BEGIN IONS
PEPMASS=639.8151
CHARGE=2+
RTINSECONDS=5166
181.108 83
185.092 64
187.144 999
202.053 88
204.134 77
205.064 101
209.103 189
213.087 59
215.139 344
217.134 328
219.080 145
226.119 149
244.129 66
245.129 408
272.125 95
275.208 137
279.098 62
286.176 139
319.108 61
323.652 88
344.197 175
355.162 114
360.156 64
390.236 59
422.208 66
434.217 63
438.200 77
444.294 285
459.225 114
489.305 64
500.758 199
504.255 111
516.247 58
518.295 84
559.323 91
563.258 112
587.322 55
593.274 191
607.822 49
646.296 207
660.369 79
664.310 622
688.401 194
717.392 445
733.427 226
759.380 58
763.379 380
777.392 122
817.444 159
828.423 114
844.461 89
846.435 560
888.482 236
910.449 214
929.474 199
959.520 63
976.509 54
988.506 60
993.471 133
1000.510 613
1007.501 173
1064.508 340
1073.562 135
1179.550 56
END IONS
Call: VGDPFVAGNSMGK
Match confidence: probable, 90%
Next best: n/a
Formula: C55H87N15O18S | Intensity explained: 25% | Bonds covered: 8 of 12 | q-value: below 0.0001 | Protein: Translation initiation factor IF-2 (infB, Q8KFT1) | Residues: 618-630 | Precursor neutral mass: 1277.616 Da
Annotation:
204.134,y(2)
244.129,a(3)
272.125,b(3)
323.652,y(7)-H2O(2+)
344.197,int(PFV)
360.156,int(DPF)
422.208,y(4)
459.225,int(DPFV)
504.255,y(10)(2+)
516.247,b(5)
593.274,y(6)
646.296,y(7)-H2O
664.310,y(7)
763.379,y(8)
910.449,y(9)
1007.501,y(10)
1179.550,y(12)
Apparently also in the isolation window: TIAM(+15.99)EGTDGLVR, 2+, precursor 639.82. Ions: b(2) 215.139, b(3) 286.176, y(4) 444.294, y(5) 559.323, y(6) 660.369, y(7) 717.392, y(8) 846.435, y(9) 993.471, y(10) 1064.508

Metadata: The sample analysed here came from Chlorobaculum tepidum TLS. Experimental condition: material: whole cell lysate; time: 20 hours post incubation. Digest: trypsin. Tandem mass spectra were obtained by HCD.